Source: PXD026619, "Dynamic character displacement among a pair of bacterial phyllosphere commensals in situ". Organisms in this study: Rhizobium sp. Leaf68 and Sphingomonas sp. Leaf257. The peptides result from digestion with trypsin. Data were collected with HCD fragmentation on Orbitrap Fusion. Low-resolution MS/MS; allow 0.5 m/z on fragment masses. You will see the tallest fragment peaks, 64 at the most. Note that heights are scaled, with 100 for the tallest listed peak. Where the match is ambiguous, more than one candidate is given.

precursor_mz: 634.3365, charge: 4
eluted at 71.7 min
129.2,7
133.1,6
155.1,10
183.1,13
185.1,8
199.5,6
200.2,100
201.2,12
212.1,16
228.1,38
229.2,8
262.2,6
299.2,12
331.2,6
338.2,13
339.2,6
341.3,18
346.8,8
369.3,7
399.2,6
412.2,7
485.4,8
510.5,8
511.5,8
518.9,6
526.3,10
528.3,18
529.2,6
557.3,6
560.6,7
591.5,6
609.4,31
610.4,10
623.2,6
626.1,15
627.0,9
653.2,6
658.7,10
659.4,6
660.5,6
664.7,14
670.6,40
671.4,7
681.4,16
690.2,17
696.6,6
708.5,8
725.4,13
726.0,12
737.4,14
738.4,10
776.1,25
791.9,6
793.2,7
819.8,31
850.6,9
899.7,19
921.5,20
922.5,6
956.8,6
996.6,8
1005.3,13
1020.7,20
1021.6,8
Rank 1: NIIANPNC[Carbamidomethyl]STAQMVVALKPLHDK (0.99)
Monoisotopic mass: 2533.3145 Da; Explained intensity: 59%; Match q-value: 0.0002; Measured neutral mass: 2533.317 Da; Residues whose order the peaks leave open: N1-I2, N7-C8, M13-V14, L17-K18, P19-L20, D22-K23
Fragment annotation: 129.2 is y1-H2O+; 200.2 is a2+; 228.1 is b2+; 262.2 is y2+; 341.3 is b3+; 399.2 is y3+; 412.2 is b4+; 526.3 is b5+; 609.4 is y5+; 610.4 is y5+ 13C; 626.1 is y11++; 670.6 is y18+++; 690.2 is y12++; 725.4 is y13++; 737.4 is y6+ or b7+; 776.1 is y14++; 819.8 is y15++; 850.6 is y7+; 899.7 is y16++ or b17++; 921.5 is y8+; 922.5 is y8+ 13C; 956.8 is y17++; 1005.3 is y18++; 1020.7 is y9+; 1021.6 is y9+ 13C